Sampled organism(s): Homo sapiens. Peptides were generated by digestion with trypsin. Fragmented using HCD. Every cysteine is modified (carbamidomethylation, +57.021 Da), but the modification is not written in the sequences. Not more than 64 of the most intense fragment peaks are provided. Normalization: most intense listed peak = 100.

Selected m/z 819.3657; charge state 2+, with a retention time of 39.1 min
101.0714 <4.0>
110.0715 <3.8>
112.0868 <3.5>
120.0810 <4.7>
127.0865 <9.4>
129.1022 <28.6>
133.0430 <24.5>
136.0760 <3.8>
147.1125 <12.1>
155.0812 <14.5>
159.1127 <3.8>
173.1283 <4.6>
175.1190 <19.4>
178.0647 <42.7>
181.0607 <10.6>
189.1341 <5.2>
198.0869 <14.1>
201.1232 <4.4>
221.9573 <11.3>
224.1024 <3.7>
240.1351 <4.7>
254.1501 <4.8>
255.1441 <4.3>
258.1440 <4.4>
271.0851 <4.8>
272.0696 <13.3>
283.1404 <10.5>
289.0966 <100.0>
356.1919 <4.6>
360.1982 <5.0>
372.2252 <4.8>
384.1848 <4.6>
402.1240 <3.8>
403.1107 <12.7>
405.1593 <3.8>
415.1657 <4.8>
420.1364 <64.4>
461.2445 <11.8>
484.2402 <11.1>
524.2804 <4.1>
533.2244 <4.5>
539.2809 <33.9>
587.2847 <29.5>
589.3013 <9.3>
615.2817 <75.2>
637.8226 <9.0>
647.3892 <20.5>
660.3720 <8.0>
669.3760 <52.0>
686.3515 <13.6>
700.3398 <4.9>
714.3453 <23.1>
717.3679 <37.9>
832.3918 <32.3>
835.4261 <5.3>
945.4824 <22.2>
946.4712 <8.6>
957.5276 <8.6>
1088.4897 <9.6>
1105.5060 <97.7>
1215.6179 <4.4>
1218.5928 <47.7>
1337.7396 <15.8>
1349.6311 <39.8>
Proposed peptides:
#1 CQMICIDQQTGQR: very strong, 99%
Calculated mass: 1636.7120 Da
Precursor mass error: +3.0 ppm
Bonds covered: 10 of 12
From protein: Molybdenum cofactor sulfurase (MOCOS, Q96EN8)
Observed mass: 1636.717 Da
Peak identities: 101.0714: immonium Q, 112.0868: immonium R-NH3, 133.0430: a1, 175.1190: y1, 271.0851: b2-H2O, 272.0696: b2-NH3, 289.0966: b2, 360.1982: y3, 402.1240: b3-H2O, 403.1107: b3-NH3, 405.1593: internal MIC, 420.1364: b3, 461.2445: y4, 533.2244: b4, 589.3013: y5, 700.3398: y6-NH3, 717.3679: y6, 832.3918: y7, 945.4824: y8, 1088.4897: y9-NH3, 1105.5060: y9, 1218.5928: y10, 1349.6311: y11